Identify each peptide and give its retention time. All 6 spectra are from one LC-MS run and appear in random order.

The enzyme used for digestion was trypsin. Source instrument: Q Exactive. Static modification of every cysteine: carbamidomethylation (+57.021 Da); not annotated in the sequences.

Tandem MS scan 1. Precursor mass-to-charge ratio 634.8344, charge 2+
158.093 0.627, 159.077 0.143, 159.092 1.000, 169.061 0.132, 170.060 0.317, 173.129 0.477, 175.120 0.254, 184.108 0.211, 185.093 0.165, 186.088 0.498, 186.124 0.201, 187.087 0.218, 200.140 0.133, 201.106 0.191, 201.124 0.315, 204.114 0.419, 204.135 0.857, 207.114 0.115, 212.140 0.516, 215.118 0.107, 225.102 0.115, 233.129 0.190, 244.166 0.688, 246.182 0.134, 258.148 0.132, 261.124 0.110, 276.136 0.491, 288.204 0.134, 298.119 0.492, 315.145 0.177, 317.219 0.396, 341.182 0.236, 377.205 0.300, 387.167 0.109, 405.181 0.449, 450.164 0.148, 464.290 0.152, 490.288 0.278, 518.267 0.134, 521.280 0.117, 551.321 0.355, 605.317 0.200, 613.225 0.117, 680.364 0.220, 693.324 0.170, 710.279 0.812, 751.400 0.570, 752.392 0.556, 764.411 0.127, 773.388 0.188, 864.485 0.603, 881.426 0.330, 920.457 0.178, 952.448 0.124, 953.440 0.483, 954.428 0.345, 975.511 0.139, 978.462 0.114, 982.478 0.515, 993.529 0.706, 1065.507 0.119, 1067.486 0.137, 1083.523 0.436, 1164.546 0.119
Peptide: M[Oxidation]KEIAESFLGK
P(correct): 99%
Annotated peaks: 186.124 [y2-H2O] | 204.135 [y2] | 212.140 [b2-CH4SO] | 276.136 [b2] | 317.219 [y3] | 341.182 [b3-CH4SO] | 387.167 [b3-H2O] | 405.181 [b3] | 464.290 [y4] | 518.267 [b4] | 551.321 [y5] | 680.364 [y6] | 751.400 [y7] | 864.485 [y8] | 952.448 [b8] | 975.511 [y9-H2O] | 993.529 [y9]
RT: 61.2 min

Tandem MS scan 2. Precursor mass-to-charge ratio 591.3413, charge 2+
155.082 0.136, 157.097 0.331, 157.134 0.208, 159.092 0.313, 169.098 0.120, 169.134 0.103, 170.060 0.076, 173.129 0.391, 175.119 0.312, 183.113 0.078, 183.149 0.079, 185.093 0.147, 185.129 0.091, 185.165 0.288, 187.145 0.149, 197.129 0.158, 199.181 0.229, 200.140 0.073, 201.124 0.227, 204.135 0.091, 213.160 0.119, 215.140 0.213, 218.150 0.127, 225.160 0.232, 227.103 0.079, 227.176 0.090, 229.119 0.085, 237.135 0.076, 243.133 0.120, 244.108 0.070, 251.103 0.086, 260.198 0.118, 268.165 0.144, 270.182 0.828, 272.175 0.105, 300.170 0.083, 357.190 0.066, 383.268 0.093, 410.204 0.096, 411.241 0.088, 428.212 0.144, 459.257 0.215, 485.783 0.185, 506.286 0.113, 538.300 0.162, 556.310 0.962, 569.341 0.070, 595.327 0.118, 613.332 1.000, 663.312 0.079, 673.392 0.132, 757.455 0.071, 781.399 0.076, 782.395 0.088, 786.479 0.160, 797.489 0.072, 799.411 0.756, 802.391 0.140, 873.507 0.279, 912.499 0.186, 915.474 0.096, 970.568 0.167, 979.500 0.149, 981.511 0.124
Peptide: GVLLWGPPGTGK
P(correct): 99%
Annotated peaks: 155.082 [int(GP)] | 157.097 [b2] | 159.092 [W immonium] | 185.165 [int(VL-CO)] | 199.181 [int(LL-CO)] | 204.135 [y2] | 213.160 [int(VL)] | 227.176 [int(LL)] | 244.108 [int(WG)] | 270.182 [b3] | 272.175 [int(LW-CO)] | 300.170 [int(LW)] | 357.190 [int(LWG)] | 383.268 [b4] | 410.204 [int(PPGTG)] | 459.257 [y5] | 538.300 [y6-H2O] | 556.310 [y6] | 569.341 [b5] | 595.327 [y7-H2O] | 613.332 [y7] | 781.399 [y8-H2O] | 799.411 [y8] | 912.499 [y9]
RT: 96.0 min

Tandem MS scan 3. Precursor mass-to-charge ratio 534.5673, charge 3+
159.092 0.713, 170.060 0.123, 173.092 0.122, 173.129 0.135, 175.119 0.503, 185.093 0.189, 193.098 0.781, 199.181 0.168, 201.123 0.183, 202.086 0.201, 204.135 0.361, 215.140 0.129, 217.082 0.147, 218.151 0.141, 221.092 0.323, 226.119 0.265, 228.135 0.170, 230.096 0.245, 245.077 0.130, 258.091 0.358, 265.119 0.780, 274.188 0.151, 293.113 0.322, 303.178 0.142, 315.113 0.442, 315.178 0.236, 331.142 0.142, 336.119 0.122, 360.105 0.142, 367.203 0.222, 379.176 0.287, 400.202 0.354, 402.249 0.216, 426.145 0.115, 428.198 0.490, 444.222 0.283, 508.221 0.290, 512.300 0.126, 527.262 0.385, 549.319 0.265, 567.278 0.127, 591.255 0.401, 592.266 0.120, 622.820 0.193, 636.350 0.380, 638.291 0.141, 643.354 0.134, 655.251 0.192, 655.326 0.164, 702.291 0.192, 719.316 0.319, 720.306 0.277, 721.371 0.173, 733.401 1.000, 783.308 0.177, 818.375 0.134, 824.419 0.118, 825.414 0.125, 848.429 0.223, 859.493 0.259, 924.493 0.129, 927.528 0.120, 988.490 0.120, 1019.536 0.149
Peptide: YEPCGLVQM[Oxidation]EGM[Oxidation]R
P(correct): 99%
Annotated peaks: 175.119 [y1] | 265.119 [a2] | 293.113 [b2] | 315.178 [y3-CH4SO] | 379.176 [y3] | 444.222 [y4-CH4SO] | 508.221 [y4] | 591.255 [y5-CH4SO] | 655.251 [y5] | 702.291 [b6-H2O] | 719.316 [y6-CH4SO] | 720.306 [b6] | 783.308 [y6] | 988.490 [y9-CH4SO]
RT: 55.9 min

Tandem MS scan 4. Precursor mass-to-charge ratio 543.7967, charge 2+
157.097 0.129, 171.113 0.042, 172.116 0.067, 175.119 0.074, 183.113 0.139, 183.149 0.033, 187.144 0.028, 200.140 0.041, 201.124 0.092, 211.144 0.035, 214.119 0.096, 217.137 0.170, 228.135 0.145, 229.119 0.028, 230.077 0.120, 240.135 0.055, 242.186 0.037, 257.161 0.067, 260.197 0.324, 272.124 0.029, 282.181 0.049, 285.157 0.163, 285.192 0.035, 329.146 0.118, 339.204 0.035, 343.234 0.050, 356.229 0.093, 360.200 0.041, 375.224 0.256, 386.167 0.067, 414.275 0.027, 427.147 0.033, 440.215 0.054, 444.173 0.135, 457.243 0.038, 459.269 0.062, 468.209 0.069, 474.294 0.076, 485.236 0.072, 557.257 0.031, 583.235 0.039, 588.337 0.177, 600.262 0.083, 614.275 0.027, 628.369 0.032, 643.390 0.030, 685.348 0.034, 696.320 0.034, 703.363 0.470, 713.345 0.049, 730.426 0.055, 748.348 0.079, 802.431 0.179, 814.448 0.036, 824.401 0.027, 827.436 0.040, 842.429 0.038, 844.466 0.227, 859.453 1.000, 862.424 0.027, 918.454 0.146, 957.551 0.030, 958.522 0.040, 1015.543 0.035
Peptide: AGVGVDNVDLK
P(correct): 99%
Annotated peaks: 157.097 [int(GV)] | 200.140 [a3] | 201.124 [int(DL-CO)] | 214.119 [int(NV)] | 228.135 [b3] | 229.119 [int(DL)] | 230.077 [int(DN)] | 242.186 [y2-H2O] | 257.161 [a4] | 260.197 [y2] | 272.124 [int(GVD)] | 285.157 [b4] | 329.146 [int(VDN)] | 375.224 [y3] | 386.167 [int(GVDN)] | 444.173 [int(DNVD)] | 474.294 [y4] | 588.337 [y5] | 685.348 [y6-H2O] | 703.363 [y6] | 802.431 [y7] | 842.429 [y8-NH3] | 859.453 [y8] | 958.522 [y9] | 1015.543 [y10]
RT: 55.6 min

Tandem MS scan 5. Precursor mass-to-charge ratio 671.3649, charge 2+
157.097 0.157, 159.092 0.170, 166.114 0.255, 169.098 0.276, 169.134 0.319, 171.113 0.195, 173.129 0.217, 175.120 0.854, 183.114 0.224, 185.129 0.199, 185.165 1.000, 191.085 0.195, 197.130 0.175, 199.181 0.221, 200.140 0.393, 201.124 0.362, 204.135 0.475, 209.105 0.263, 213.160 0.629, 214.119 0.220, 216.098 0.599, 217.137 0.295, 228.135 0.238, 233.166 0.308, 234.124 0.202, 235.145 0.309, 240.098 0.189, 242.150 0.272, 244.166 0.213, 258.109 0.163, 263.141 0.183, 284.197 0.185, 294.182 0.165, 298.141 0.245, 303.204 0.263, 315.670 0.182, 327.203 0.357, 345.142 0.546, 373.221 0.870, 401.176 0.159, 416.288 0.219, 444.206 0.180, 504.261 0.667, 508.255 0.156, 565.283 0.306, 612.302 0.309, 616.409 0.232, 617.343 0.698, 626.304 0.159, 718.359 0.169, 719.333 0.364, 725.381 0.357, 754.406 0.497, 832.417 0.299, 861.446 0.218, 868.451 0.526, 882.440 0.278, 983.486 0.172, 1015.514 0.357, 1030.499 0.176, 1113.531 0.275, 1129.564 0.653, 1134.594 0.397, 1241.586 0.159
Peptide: LVNFNHLMPTR
P(correct): 99%
Annotated peaks: 175.120 [y1] | 185.165 [a2] | 213.160 [b2] | 327.203 [b3] | 373.221 [y3] | 504.261 [y4] | 565.283 [y9 2+] | 617.343 [y5] | 725.381 [b6] | 754.406 [y6] | 868.451 [y7] | 1015.514 [y8] | 1129.564 [y9]
RT: 83.0 min

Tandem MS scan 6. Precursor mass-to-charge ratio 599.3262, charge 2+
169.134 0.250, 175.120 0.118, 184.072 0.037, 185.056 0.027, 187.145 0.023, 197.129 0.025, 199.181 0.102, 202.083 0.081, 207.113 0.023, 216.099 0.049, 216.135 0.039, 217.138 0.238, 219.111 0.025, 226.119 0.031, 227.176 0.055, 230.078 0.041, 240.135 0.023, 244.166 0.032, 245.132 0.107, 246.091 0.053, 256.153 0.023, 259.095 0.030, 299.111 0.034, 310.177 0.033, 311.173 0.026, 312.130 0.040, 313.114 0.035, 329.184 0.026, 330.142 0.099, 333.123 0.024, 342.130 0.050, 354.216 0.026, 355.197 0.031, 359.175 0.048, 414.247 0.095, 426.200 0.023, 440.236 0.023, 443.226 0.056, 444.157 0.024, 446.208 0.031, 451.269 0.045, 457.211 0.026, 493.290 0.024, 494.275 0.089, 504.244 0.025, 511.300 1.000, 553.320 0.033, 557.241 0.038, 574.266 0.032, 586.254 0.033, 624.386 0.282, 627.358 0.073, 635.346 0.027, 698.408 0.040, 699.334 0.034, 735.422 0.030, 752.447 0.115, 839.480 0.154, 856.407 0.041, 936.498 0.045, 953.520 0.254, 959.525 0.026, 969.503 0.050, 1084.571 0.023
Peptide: LMNSQLPPAAR
P(correct): 99%
Annotated peaks: 175.120 [y1] | 184.072 [int(NS-H2O)] | 202.083 [int(NS)] | 216.099 [int(SQ)] | 217.138 [a2] | 240.135 [int(PAA)] | 245.132 [b2] | 246.091 [int(MN)] | 256.153 [y5 2+] | 311.173 [int(SQL-H2O)] | 312.130 [int(NSQ-H2O)] | 329.184 [int(SQL)] | 330.142 [int(NSQ)] | 333.123 [int(MNS)] | 359.175 [b3] | 414.247 [y4] | 443.226 [int(NSQL)] | 446.208 [b4] | 494.275 [y5-NH3] | 511.300 [y5] | 557.241 [b5-NH3] | 574.266 [b5] | 624.386 [y6] | 735.422 [y7-NH3] | 752.447 [y7] | 839.480 [y8] | 936.498 [y9-NH3] | 953.520 [y9] | 1084.571 [y10]
RT: 47.4 min